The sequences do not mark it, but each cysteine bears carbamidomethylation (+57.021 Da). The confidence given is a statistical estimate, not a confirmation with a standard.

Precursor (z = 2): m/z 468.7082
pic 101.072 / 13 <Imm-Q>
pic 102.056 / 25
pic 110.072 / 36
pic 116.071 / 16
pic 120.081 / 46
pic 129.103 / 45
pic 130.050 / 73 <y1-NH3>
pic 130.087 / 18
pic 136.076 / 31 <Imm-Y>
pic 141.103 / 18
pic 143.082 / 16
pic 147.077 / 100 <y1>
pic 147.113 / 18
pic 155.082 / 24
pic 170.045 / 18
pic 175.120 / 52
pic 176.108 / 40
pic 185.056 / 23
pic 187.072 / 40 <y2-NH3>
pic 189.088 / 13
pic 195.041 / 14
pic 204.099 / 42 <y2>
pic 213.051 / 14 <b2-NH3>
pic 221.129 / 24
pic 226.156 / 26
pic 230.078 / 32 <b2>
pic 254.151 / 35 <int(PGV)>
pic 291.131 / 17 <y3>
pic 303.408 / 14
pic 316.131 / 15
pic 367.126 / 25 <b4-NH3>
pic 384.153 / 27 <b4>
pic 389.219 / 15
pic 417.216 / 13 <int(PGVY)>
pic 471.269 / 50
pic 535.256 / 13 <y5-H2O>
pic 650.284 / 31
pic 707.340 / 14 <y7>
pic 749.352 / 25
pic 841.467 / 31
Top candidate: DNPGVYSGQ [99%]
PTMs: none
Theoretical neutral mass: 935.3985 Da
Error: +3.6 ppm
Matched intensity: 43%
Protein's organism: Drosophila melanogaster

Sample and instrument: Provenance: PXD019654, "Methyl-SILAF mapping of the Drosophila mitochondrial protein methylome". Sample species: Drosophila melanogaster. Digestion of the proteins employed trypsin. Acquired with HCD fragmentation.